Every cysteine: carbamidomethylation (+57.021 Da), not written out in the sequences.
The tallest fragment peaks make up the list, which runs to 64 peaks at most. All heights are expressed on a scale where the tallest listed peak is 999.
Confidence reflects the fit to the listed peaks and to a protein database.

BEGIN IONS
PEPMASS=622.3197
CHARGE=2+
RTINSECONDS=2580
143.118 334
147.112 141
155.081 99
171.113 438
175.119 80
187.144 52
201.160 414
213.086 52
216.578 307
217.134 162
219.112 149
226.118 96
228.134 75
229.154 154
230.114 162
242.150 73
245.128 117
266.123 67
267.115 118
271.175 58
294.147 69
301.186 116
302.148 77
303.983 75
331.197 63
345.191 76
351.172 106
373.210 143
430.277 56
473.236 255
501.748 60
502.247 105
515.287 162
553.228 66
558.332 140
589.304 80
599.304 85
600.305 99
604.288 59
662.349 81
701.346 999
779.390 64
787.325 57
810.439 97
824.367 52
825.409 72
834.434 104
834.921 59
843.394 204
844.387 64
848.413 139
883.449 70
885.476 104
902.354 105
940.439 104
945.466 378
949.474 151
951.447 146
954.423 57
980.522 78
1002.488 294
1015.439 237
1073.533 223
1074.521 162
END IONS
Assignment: VAAGPFPSTDGPK
ID confidence: almost certain, 99%
Mods: none
Chemical formula: C56H86N14O18
Theoretical neutral mass: 1242.6245 Da
Mass error: +0.3 ppm
Matched intensity: 41%
Bonds covered: 8 of 12
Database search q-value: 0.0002
Source protein: SH3 and PX domain-containing protein 2B (SH3PXD2B, A0A3Q1LVH9)
Location: 857-869
Organism: Bos taurus
Measured neutral mass: 1242.625 Da
Order taken from the database: V1-A2, S8-D10, G11-P12
Explained peaks: 143.118 a2; 147.112 y1; 171.113 b2; 226.118 internal-AGP; 242.150 b3; 301.186 y3; 302.148 internal-GPF; 351.172 y7 2+; 473.236 y9 2+; 501.748 y10 2+; 604.288 y6; 701.346 y7; 848.413 y8; 945.466 y9; 1002.488 y10; 1073.533 y11
Likely co-fragmented peptide: GSCDYFPSPSK, charge 2, m/z 622.77; its peaks: 331.197 y3; 662.349 y6; 825.409 y7; 940.439 y8

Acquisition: Sample organism: Bos taurus. Enzymatic digestion was performed using trypsin. Tandem mass spectra were obtained on Q Exactive by means of HCD fragmentation.